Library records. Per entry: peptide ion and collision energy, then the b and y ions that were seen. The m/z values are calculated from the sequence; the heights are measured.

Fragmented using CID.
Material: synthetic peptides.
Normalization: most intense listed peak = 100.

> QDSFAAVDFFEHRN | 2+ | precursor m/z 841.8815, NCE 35
1439.670|9 y12, 1257.542|3 b11, 1205.570|11 y10, 1134.533|17 y9, 1063.496|23 y8,
964.427|40 y7, 849.400|20 y6, 834.363|66 b8, 777.852|17 y13^2, 775.855|100 b13^2,
720.339|46 y12^2, 719.336|20 b7, 702.332|29 y5, 697.804|6 b12^2, 676.823|9 y11^2,
620.267|3 b6, 603.289|23 y10^2, 567.770|14 y9^2, 555.263|11 y4, 549.230|6 b5,
532.251|17 y8^2, 482.717|3 y7^2, 426.221|17 y3

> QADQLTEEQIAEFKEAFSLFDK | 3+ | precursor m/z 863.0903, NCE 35
1431.715|2 y12, 1360.678|2 y11, 1231.636|3 y10, 1230.102|3 y21^2, 1221.079|5 b21^2,
1194.584|27 y20^2, 1163.566|1 b20^2, 1156.548|1 b10, 1137.070|20 y19^2, 1084.567|4 y9,
1073.041|36 y18^2, 1043.464|2 b9, 1033.489|1 b18^2, 1016.499|100 y17^2, 989.973|2 b17^2,
965.975|35 y16^2, 956.472|15 y8, 901.454|18 y15^2, 880.921|2 b15^2, 836.933|6 y14^2,
827.430|9 y7, 816.399|2 b14^2, 772.903|3 y13^2, 756.393|8 y6, 716.361|13 y12^2,
680.843|6 y11^2, 657.320|1 b6, 616.322|10 y10^2, 609.324|4 y5, 556.273|2 b5,
542.787|4 y9^2, 522.292|3 y4, 409.208|3 y3, 315.130|2 b3

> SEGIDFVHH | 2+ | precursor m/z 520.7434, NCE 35
885.410|9 b8, 824.405|74 y7, 767.383|8 y6, 748.351|3 b7, 654.299|100 y5,
649.283|4 b6, 539.273|25 y4, 502.214|26 b5, 477.227|4 y8^2, 412.706|74 y7^2,
392.204|11 y3, 387.187|14 b4, 384.195|5 y6^2, 327.653|2 y5^2, 293.136|9 y2,
274.103|28 b3, 217.082|29 b2, 156.077|4 y1

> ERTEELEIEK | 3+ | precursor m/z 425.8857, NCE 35
887.411|1 b7, 760.409|5 y6, 758.368|4 b6, 645.284|15 b5, 631.366|36 y5,
573.804|5 y9^2, 565.272|9 b9^2, 518.282|100 y4, 516.241|79 b4, 500.751|20 b8^2,
495.753|4 y8^2, 445.229|3 y7^2, 444.209|15 b7^2, 389.239|64 y3, 387.199|5 b3,
380.708|9 y6^2, 379.688|22 b6^2, 323.146|7 b5^2, 316.187|30 y5^2, 286.151|2 b2,
276.155|12 y2, 259.645|8 y4^2, 258.624|6 b4^2, 195.123|3 y3^2, 147.113|10 y1,
143.579|2 b2^2, 138.581|2 y2^2

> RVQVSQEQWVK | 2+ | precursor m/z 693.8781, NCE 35
1240.643|77 b10, 1141.575|68 b9, 955.496|100 b8, 904.452|14 y7, 827.437|45 b7,
698.394|9 b6, 620.825|9 b10^2, 571.291|41 b9^2, 570.336|14 b5, 560.319|27 y4,
483.304|27 b4, 432.261|18 y3, 414.222|14 b7^2, 384.235|9 b3, 246.181|9 y2

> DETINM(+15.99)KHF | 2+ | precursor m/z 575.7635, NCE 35
906.450|18 y7, 848.382|3 b7, 805.403|22 y6, 720.287|3 b6, 692.318|59 y5,
518.250|75 y8^2, 493.224|29 b8^2, 459.209|5 b4, 453.729|100 y7^2, 431.240|9 y3,
424.695|1 b7^2, 403.205|9 y6^2, 346.124|28 b3, 303.145|18 y2, 245.077|26 b2